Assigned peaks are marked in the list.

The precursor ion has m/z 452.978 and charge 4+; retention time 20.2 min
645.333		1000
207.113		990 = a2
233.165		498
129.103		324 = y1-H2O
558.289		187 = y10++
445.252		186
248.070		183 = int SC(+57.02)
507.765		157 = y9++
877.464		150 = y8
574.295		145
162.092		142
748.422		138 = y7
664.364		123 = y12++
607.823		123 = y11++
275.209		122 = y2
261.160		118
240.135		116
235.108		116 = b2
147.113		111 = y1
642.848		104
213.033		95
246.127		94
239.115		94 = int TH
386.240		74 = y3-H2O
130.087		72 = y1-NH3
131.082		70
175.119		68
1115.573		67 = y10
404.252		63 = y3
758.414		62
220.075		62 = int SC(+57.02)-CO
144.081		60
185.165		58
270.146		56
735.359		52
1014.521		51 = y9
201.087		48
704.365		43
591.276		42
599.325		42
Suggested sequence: SFSC(+57.02)LVTHEGSTVEKK - confident
Mods: carbamidomethylation on C4
Molecular formula: C77H125N21O27S
Monoisotopic mass: 1807.8774 Da
Bonds covered: 10 of 15
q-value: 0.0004

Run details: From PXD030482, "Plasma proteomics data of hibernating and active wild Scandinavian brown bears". Sample species: Ursus arctos arctos. The sample: material: blood plasma (EDTA); extract: 50K MWCO filter permeate. Proteolysis: trypsin. Measured on Q Exactive HF (HCD).